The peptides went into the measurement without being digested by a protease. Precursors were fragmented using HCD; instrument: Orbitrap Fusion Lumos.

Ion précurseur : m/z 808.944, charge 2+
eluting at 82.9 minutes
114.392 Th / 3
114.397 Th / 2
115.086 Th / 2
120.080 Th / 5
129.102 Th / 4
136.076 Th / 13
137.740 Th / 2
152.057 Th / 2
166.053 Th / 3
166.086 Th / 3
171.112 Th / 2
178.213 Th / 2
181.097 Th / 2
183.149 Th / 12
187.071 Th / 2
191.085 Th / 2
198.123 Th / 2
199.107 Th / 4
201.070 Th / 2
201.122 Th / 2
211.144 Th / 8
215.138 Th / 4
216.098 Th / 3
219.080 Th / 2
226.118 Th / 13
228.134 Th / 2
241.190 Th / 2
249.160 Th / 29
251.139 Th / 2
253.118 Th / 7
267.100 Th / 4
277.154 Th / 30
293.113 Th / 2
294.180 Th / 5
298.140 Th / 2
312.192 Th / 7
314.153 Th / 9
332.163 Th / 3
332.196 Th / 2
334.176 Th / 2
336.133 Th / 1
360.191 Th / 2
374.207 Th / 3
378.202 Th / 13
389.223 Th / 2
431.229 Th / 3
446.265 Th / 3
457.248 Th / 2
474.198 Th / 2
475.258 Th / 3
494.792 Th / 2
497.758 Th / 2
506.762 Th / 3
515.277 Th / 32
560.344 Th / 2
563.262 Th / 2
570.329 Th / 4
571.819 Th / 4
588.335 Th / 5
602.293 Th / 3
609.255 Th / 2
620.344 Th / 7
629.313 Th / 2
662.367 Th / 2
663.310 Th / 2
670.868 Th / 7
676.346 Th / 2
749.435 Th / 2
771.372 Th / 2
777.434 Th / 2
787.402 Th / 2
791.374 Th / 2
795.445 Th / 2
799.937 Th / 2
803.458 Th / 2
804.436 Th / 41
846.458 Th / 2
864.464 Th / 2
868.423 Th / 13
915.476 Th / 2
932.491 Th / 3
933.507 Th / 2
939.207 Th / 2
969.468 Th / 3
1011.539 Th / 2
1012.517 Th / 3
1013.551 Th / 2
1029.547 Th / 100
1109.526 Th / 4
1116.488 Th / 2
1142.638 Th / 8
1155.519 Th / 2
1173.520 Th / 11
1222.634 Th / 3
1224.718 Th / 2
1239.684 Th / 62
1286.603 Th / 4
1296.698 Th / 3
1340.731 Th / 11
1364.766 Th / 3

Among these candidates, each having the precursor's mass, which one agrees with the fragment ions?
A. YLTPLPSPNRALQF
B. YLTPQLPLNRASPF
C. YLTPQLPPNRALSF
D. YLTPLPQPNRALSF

Which one? D, YLTPLPQPNRALSF.

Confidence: very high, 99%
Marked peaks: 120.080 imm F; 136.076 imm Y; 166.086 y1; 171.112 internal-TP-28; 181.097 internal-TP-18; 183.149 internal-PL-28; 198.123 internal-PQ-28; 199.107 internal-TP; 201.122 internal-LS; 211.144 internal-PL; 215.138 internal-LT; 226.118 internal-PQ; 249.160 a2; 253.118 y2; 277.154 b2; 294.180 internal-LTP-18; 312.192 internal-LTP; 360.191 b3-18; 378.202 b3; 457.248 b4-18; 475.258 b4; 506.762 y9-17^2; 515.277 y9^2; 560.344 a5; 570.329 b5-18; 571.819 y10^2; 588.335 b5; 620.344 y11^2; 670.868 y12^2; 787.402 y7-17; 795.445 b7-18; 799.937 precursor-18^2; 804.436 y7; 932.491 y8; 1011.539 y9-18; 1012.517 y9-17; 1029.547 y9; 1142.638 y10; 1239.684 y11; 1340.731 y12; 1364.766 b12